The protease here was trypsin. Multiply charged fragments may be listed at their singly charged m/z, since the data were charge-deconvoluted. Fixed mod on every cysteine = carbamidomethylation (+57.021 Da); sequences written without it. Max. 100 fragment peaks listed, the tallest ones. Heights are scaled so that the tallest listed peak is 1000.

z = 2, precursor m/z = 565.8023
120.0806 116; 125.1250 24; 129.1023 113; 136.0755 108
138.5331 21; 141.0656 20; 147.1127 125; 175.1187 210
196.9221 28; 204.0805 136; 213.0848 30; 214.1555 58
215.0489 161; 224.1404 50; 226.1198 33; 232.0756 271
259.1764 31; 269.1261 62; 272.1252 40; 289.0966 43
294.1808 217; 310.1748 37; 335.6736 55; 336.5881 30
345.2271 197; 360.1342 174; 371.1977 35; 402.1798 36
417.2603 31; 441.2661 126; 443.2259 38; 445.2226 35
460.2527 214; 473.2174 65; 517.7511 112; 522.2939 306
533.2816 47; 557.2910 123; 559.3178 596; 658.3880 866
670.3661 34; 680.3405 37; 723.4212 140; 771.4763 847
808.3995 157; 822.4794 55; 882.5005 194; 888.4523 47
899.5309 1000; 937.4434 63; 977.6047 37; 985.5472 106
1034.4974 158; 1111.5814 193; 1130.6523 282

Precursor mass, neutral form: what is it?
Applying (m/z − 1.00728) × 2 yields 1129.590 Da.

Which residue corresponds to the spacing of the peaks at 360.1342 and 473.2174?
The spacing of 113.0832 matches leucine or isoleucine (L/I), whose residue mass is 113.0841.

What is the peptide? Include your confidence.
ACQLVVDAVR (confident, 99%)

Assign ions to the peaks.
175.1187 -> y1 +R | 345.2271 -> y3 +AV | 460.2527 -> y4 +D | 559.3178 -> y5 +V | 658.3880 -> y6 +V | 771.4763 -> y7 +L | 899.5309 -> y8 +Q | 232.0756 -> b2 +AC | 360.1342 -> b3 +Q | 473.2174 -> b4 +L | 443.2259 -> y4-NH3 | 882.5005 -> y8-NH3 | 441.2661 -> y8-H2O++ | 204.0805 -> a2 | 445.2226 -> a4 | 557.2910 -> prec-NH3++ | 289.0966 -> int(CQ) | 402.1798 -> int(CQL)

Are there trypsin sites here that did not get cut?
Zero missed sites.